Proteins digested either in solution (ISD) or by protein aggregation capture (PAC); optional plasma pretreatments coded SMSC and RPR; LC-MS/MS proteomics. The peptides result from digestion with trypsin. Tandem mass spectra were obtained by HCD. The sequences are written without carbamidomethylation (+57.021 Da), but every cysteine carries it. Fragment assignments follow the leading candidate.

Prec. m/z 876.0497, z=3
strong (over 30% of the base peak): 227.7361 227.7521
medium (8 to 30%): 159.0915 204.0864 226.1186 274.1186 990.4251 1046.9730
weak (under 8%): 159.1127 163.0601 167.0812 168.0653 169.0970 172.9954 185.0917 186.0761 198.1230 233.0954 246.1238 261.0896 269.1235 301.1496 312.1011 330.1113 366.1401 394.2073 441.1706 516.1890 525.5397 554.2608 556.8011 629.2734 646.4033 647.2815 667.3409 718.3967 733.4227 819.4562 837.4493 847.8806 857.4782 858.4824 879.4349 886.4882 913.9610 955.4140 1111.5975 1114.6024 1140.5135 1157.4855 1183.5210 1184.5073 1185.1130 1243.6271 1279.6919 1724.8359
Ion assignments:
y10: 1157.4855
y18^2: 990.4251
y19^2: 1046.9730
y21^2: 1183.5210
b2: 261.0896
b5: 647.2815
b3-H2O: 330.1113
b4-H2O: 516.1890
b5-H2O: 629.2734
a2: 233.0954
Imm-W: 159.0915
Peptide call: EMSWIADTYASTIGHYDINAHAC
P(correct): 60%
Other candidates: -